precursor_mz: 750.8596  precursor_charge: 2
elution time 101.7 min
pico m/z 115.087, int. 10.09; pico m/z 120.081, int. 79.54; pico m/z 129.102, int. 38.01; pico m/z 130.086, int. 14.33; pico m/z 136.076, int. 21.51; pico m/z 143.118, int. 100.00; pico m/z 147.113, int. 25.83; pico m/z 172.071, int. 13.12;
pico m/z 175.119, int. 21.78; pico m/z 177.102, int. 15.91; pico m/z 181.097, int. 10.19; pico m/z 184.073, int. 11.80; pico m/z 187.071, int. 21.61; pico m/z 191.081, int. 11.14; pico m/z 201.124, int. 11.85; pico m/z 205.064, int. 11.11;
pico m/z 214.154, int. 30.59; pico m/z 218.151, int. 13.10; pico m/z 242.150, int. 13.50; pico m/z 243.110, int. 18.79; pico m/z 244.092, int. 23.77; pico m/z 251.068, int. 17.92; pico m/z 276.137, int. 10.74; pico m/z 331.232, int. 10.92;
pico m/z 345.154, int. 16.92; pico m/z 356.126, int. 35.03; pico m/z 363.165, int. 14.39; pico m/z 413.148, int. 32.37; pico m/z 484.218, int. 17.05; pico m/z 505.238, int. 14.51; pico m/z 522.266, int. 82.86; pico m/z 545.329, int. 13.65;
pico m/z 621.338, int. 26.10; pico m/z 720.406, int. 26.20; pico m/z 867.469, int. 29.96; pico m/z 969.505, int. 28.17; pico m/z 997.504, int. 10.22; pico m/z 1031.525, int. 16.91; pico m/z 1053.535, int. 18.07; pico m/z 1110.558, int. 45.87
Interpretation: ADGFGGEFVVPSYR [0.99]
Modifications: none | Chemical formula: C69H97N17O21 | Precursor mass error: +0.1 ppm | Explained intensity: 42% | Bond coverage: 9 of 13 | Protein: 33kDa oxygen evolving protein of photosystem II (D9Q98_002581, A0A9D4TTL9) | Protein positions: 191-204 | Taxon: Chlorella vulgaris | Precursor neutral mass: 1499.705 Da | Order not shown by the fragments: A1-D2, G6-E7, P11-Y13
What each peak is: 120.081 -> Imm-F | 136.076 -> Imm-Y | 175.119 -> y1 | 187.071 -> b2 | 244.092 -> b3 | 505.238 -> y4-NH3 | 522.266 -> y4 | 621.338 -> y5 | 720.406 -> y6 | 867.469 -> y7 | 1053.535 -> y9 | 1110.558 -> y10

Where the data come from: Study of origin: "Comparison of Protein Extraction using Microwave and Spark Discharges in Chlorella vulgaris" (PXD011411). The sample was taken from Chlorella vulgaris. The digestion used trypsin. Spectra were recorded on Q Exactive using HCD fragmentation.